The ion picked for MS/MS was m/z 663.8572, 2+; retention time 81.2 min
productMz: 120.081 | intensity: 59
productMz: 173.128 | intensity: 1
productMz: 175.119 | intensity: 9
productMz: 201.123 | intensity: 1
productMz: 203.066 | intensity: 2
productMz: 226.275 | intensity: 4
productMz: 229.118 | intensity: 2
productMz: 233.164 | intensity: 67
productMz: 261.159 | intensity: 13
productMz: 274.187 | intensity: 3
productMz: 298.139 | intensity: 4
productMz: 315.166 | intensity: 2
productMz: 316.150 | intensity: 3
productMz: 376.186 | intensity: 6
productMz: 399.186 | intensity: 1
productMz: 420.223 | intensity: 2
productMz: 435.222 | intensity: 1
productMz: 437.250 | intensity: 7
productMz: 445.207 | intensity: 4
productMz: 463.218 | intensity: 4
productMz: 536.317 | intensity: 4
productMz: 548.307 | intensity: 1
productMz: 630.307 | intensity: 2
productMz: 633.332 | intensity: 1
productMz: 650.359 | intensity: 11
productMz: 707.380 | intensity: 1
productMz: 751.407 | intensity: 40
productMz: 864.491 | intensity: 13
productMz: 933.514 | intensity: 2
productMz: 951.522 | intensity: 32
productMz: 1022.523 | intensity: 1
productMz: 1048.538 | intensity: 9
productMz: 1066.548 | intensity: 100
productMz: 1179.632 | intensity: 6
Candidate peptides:
  FIDSLTNVYVR (prob. 99%)
Modifications: none
Molecular formula: C61H95N15O18
Calculated mass: 1325.6980 Da
Precursor error: +1.4 ppm
Explained intensity: 98%
From protein: isoleucine--tRNA ligase (CHLRE_16g651750v5, A8J9F3)
Protein positions: 750-760
Species: Chlamydomonas reinhardtii
Neutral mass: 1325.700 Da
What each peak is: 1066.548 -> y9 | 233.164 -> a2 | 120.081 -> F immonium | 751.407 -> y6 | 951.522 -> y8 | 261.159 -> b2 | 864.491 -> y7 | 650.359 -> y5 | 1048.538 -> y9-H2O | 175.119 -> y1 | 437.250 -> y3 | 1179.632 -> y10 | 376.186 -> b3 | 298.139 -> int IDS-H2O | 536.317 -> y4 | 445.207 -> b4-H2O | 463.218 -> b4 | 316.150 -> int IDS | 274.187 -> y2 | 420.223 -> y3-NH3 | 933.514 -> y8-H2O | 203.066 -> int DS | 229.118 -> int ID | 315.166 -> int TNV | 201.123 -> int SL | 435.222 -> a4 | 173.128 -> int SL-CO | 633.332 -> y5-NH3

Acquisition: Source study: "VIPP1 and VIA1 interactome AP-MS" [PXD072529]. Species in the dataset: Synechocystis sp. PCC 6803 and Chlamydomonas reinhardtii. Conditions of this sample: extract: co-immunoprecipitation eluate, in-gel trypsin digest. Proteolysis: trypsin. Method used for fragmentation: HCD.